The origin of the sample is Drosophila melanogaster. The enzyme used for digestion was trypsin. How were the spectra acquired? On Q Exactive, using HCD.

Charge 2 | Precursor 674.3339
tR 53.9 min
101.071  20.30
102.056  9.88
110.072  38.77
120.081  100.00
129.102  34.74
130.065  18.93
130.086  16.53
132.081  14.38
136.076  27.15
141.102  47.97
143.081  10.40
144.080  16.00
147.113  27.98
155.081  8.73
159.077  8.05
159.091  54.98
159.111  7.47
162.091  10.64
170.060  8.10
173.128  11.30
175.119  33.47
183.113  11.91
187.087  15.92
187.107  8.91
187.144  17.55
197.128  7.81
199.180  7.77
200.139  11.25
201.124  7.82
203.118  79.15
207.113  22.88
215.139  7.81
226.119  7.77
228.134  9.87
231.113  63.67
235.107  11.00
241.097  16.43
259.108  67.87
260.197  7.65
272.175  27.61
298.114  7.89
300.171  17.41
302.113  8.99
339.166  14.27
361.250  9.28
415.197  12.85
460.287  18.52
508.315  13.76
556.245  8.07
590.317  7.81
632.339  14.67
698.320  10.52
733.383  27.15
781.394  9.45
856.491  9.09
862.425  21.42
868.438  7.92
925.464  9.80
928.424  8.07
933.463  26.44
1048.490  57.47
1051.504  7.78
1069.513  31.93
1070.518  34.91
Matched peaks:
102.06	Imm-E
159.09	Imm-W
175.12	y1
272.18	a2
300.17	b2
415.20	b3
460.29	y4
632.34	y6
698.32	b6-H2O
733.38	y7
862.43	y8
933.46	y9
1048.49	y10
ID: LWDAETGDVVSR (prob. 99%)
Elemental formula: C58H90N16O21; Theoretical neutral mass: 1346.6466 Da; Precursor mass error: +4.9 ppm; Share of listed intensity explained: 25%; Bonds covered: 7 of 11; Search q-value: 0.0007; Organism: Drosophila melanogaster; Observed mass: 1346.653 Da; Stretches of unproven order: L1-W2, G7-D8, V9-S11